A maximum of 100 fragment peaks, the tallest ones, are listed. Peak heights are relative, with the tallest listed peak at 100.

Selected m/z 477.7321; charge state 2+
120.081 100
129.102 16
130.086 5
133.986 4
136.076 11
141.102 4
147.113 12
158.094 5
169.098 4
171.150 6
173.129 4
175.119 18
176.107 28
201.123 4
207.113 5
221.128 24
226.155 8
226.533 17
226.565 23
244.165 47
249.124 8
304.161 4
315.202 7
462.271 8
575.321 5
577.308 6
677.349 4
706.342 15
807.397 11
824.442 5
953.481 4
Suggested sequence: FTEDFAPK [99%]
PTMs: none
Elemental formula: C45H63N9O14
Theoretical neutral mass: 953.4494 Da
Protein match: Phospholipid/glycerol acyltransferase domain-containing protein (FOMPIDRAFT_1154639, S8EPE5)
Residues: 134-141
Observed mass: 953.450 Da
Order taken from the database: none
Fragment matches:
120.081: imm. F
129.102: y1-H2O
130.086: y1-NH3
141.102: int AP-CO
147.113: y1
169.098: int AP
221.128: a2
226.155: y2-H2O
244.165: y2
249.124: b2
315.202: y3
462.271: y4
577.308: y5
706.342: y6
807.397: y7

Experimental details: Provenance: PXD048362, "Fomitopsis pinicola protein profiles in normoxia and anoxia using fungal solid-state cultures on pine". Sample organism: Fomitopsis pinicola. For digestion, trypsin was used. The experiment used Orbitrap Exploris 480 as its mass spectrometer.